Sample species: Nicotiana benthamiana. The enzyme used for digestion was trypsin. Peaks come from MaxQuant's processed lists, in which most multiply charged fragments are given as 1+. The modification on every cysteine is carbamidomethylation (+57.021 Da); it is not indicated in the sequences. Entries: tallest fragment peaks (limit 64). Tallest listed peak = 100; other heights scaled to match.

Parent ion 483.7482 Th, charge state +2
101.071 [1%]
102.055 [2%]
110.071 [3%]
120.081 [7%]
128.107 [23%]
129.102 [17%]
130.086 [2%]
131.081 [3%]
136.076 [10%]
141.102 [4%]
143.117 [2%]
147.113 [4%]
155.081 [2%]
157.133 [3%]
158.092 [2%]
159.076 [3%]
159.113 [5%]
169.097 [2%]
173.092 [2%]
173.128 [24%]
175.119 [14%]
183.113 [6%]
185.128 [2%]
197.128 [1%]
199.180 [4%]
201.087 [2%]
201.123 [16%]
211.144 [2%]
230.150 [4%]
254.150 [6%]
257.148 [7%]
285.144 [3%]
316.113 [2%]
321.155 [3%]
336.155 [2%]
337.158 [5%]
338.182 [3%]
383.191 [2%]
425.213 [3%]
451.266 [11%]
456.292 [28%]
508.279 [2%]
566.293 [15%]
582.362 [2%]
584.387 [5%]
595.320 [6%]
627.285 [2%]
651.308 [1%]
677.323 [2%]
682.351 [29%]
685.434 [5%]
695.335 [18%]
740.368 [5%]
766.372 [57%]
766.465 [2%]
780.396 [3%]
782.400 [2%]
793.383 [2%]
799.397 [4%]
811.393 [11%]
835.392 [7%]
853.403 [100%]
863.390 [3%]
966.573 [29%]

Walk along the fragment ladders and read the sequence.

The precursor m/z of 483.7482 at charge 2+ translates to a neutral mass of 965.482 Da.

With water plus a proton (19.018) as the starting point, the y ladder from the C-terminus reads:
y1 175.119: +156.101 = R
y2 338.182: +163.063 = Y
y3 451.266: +113.084 = L/I
y4 566.293: +115.027 = D
y5 695.335: +129.042 = E
y6 766.372: +71.037 = A
y7 853.403: +87.031 = S
From the final y ion to the whole peptide (MH+): 113.09 = L/I

Peptide: ISAEDIYR | calculated mass: 965.482 Da. The masses do not tell L from I, so that choice is not read from the ladders.

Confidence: confident
Fragment annotation: 102.055: imm. E | 131.081: internal-SA-CO | 136.076: imm. Y | 158.092: y1-NH3 | 159.076: internal-SA | 173.092: internal-AE-CO | 173.128: a2 | 175.119: y1 | 183.113: b2-H2O | 201.087: internal-AE | 201.123: b2 | 254.150: b3-H2O | 316.113: internal-AED | 321.155: y2-NH3 | 338.182: y2 | 383.191: b4-H2O | 451.266: y3 | 566.293: y4 | 677.323: y5-H2O | 695.335: y5 | 766.372: y6 | 835.392: y7-H2O | 853.403: y7